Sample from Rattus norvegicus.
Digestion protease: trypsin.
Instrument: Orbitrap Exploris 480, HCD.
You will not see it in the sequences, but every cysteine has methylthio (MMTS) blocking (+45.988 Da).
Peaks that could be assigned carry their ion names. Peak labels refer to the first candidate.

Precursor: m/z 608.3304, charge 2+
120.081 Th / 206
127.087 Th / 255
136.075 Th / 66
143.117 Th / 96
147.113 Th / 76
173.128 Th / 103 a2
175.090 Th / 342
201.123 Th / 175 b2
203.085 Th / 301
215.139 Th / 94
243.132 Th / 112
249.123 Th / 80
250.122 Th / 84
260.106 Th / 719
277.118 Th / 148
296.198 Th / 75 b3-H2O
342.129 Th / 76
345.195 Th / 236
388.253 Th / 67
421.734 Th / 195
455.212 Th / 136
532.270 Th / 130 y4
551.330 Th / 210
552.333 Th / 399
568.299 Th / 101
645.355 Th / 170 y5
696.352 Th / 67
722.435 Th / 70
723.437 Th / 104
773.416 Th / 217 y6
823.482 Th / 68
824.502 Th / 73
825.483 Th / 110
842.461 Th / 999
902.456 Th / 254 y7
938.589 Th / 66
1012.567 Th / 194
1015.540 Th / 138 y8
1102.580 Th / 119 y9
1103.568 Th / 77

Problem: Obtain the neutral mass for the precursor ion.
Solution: By the relation M = (m/z − 1.00728) × 2, M is 1214.646 Da.

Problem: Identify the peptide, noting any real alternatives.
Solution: LSLEQLEEVR [near certain]

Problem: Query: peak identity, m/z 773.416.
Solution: Ion y6 is the peak at m/z 773.416: the last 6 residues (QLEEVR), charge 1+.